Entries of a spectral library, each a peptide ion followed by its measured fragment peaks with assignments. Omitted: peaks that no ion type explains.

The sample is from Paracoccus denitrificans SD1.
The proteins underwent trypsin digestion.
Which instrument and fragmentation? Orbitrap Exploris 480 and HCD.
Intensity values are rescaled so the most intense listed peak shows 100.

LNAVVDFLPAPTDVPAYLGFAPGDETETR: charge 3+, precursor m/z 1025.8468
228.134 4 b2
299.172 5 b3
314.136 3 int(PTD)
332.160 6 int(PAY)
398.239 5 b4
413.200 4 int(PTDV)
445.244 3 int(PAYL)
452.704 15 y8(2+)
482.227 4 int(PAPTD)
497.305 3 b5
502.268 5 int(PAYLG)
581.294 12 int(PAPTDV)
612.331 3 b6
635.295 7 y5
759.406 6 b7
812.385 4 y15(2+)
872.495 11 b8
904.400 100 y8
975.445 23 y9
1102.524 5 y21(2+)
1122.506 6 y10
1179.525 44 y11
1292.607 15 y12
1452.790 7 b14
1623.755 16 y15
Certainty: very strong

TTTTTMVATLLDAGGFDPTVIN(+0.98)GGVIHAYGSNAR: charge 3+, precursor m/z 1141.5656
286.139 19 b3-18
343.162 10 int(IN(+0.98)GG)
387.186 8 b4-18
488.234 15 b5-18
504.251 21 y5
619.273 20 b6-18
658.821 19 y13(2+)
667.317 18 y6
715.367 11 y14(2+)
718.342 12 b7-18
736.354 10 b7
738.353 22 y7
789.378 11 b8-18
863.945 65 y17(2+)
875.408 29 y8
890.427 23 b9-18
921.461 11 y18(2+)
988.499 16 y9
1003.514 15 b10-18
1052.028 21 y21(2+)
1087.536 29 y22(2+)
1145.045 24 y23(2+)
1201.602 100 y12
1258.135 14 y25(2+)
1299.637 8 y26-18(2+)
1308.664 20 y26(2+)
1316.635 90 y13
1335.682 8 y27-17(2+)
1344.176 25 y27(2+)
1393.708 15 y28(2+)
1394.207 28 y28(2+) 13C
1429.718 47 y14
1459.223 8 y29(2+)
1528.764 12 y15
1610.792 7 y32(2+)
1726.890 57 y17
1841.908 10 y18
Certainty: very strong

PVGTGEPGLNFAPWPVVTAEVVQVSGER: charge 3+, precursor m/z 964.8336
201.123 12 int(VT)
228.134 9 int(LN)
256.144 53 int(PW-28)
284.139 38 int(PW)
296.196 21 int(PVV)
361.183 15 y3
448.211 39 y4
541.261 50 b6
547.283 17 y5
597.321 12 int(PVVTAE)
600.313 13 int(PGLNFA)
675.343 57 y6
735.396 14 y14(2+)
774.411 67 y7
808.424 13 b9
873.475 47 y8
922.461 39 b10
1002.526 77 y9
1073.551 57 y10
1112.572 13 a12
1122.574 22 b12-18
1123.548 18 b12-17
1140.563 100 b12
1174.618 87 y11
1273.665 73 y12
1405.689 13 b14-18
1423.702 63 b14
1469.797 83 y14
1752.931 17 y16
Certainty: very strong

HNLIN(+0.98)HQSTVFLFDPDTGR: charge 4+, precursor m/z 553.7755
175.119 5 y1
185.092 5 int(DP-28)
213.087 5 int(DP)
232.140 3 y2
233.164 7 int(FL-28)
235.107 4 int(FD-28)
252.109 8 b2
261.159 4 int(FL)
263.102 10 int(FD)
273.137 44 y5(2+)
316.161 3 y3-17
330.650 5 y6(2+)
333.188 41 y3
365.193 3 b3
365.685 3 b6(2+)
376.185 4 int(LFD)
429.716 12 b7(2+)
448.215 23 y4
464.228 3 b8-18(2+)
473.230 13 b8(2+)
478.278 3 b4
514.749 47 b9-18(2+)
523.754 27 b9(2+)
527.258 3 y5-18
528.244 4 y5-17
545.268 100 y5
564.283 47 b10-18(2+)
573.288 34 b10(2+)
593.302 4 b5
637.818 4 b11-18(2+)
646.823 36 b11(2+)
660.295 19 y6
703.362 5 b12(2+)
730.364 4 b6
807.361 13 y7
858.419 3 b7
1127.566 1 b10-18
1145.574 4 b10
1292.632 3 b11
Certainty: very strong

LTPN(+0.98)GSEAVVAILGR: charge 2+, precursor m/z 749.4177
175.119 2 y1
187.144 5 a2
213.087 2 int(PN(+0.98))
215.139 3 b2
232.140 2 y2
270.108 2 int(PN(+0.98)G)
345.224 3 y3
458.307 1 y4
486.182 2 int(PN(+0.98)GSE)
529.345 4 y5
557.222 2 int(PN(+0.98)GSEA)
628.413 7 y6
633.346 3 y13-18(2+)
642.351 100 y13(2+)
692.874 3 y14(2+)
727.482 5 y7
740.418 1 parent-18(2+)
798.521 6 y8
927.564 2 y9
1014.595 2 y10
1071.612 3 y11
1186.642 10 y12
1283.693 8 y13
Certainty: very strong

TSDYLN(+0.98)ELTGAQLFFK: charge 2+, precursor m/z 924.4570
129.102 3 y1-18
130.086 2 y1-17
136.076 18 Y immonium
147.113 6 y1
161.092 5 a2
171.076 4 b2-18
189.087 9 b2
215.139 3 int(LT)
245.077 3 int(N(+0.98)E)
251.102 11 int(DY-28)
277.154 6 y2-17
279.098 12 int(DY)
286.103 22 b3-18
294.181 12 y2
304.114 58 b3
358.162 5 int(LN(+0.98)E)
366.129 9 int(SDY)
392.182 4 int(DYL)
439.182 32 a4
441.249 14 y3
449.166 6 b4-18
459.210 2 int(N(+0.98)ELT)
467.177 24 b4
479.214 3 int(SDYL)
552.266 13 a5
554.336 11 y4
562.251 9 b5-18
580.261 11 b5
665.367 2 y5-17
682.392 8 y5
691.373 3 y12(2+)
753.429 5 y6
806.319 2 b7-18
810.451 21 y7
824.329 3 b7
911.498 33 y8
1024.583 41 y9
1153.623 13 y10
1250.640 6 y11-18
1268.652 100 y11
1381.737 31 y12
1544.799 4 y13
Certainty: very strong